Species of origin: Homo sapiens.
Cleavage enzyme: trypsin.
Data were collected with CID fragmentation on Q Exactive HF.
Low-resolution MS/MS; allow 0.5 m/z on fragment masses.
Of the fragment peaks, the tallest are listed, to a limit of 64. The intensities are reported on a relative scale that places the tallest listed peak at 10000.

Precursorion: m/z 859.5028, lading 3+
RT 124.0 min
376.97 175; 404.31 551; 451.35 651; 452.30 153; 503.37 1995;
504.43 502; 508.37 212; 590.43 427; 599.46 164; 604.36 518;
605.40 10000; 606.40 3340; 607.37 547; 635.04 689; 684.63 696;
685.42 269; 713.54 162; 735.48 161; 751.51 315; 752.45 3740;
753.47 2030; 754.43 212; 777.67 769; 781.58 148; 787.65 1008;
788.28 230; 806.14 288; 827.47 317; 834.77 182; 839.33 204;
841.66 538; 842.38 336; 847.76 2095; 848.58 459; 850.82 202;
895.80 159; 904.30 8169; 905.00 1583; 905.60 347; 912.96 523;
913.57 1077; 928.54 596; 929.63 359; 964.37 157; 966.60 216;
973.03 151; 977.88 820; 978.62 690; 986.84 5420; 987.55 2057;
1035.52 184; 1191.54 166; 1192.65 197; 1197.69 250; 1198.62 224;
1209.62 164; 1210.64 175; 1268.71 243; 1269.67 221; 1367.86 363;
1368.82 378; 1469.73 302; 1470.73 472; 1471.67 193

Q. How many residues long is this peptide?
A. The peptide has 19 residues.

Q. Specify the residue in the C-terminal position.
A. K, lysine.

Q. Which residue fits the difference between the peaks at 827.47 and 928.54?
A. They sit 101.07 apart, and that matches threonine (T) (residue mass 101.05).

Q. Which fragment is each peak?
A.
451.35	y1
508.37	y2
605.40	y3
752.45	y4
966.60	y6
404.31	b1
503.37	b2
713.54	b4
827.47	b5
928.54	b6
1197.69	b9
1268.71	b10
635.04	b10(2+)
1367.86	b11
684.63	b11(2+)
806.14	b13(2+)
912.96	b15(2+)
986.84	b16(2+)
590.43	b9-18(2+)
847.76	b14-18(2+)
904.30	b15-18(2+)
977.88	b16-18(2+)
452.30	y1 iso1
504.43	b2 iso1
606.40	y3 iso1
753.47	y4 iso1
929.63	b6 iso1
1198.62	b9 iso1
1269.67	b10 iso1
1368.82	b11 iso1

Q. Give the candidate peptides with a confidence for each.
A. (+304.21)-VVPINTPTAAVDQTLFPGK(+304.21)
Confidence: 0.99

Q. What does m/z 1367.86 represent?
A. The signal at m/z 1367.86 is annotated b11: the first 11 residues (VVPINTPTAAV), charge 1+.

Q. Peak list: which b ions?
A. b1, b2, b4, b5, b6, b9, b10, b11, b13, b15 and b16.

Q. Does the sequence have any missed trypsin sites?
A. Zero missed sites.

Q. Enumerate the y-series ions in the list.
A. y1, y2, y3, y4 and y6.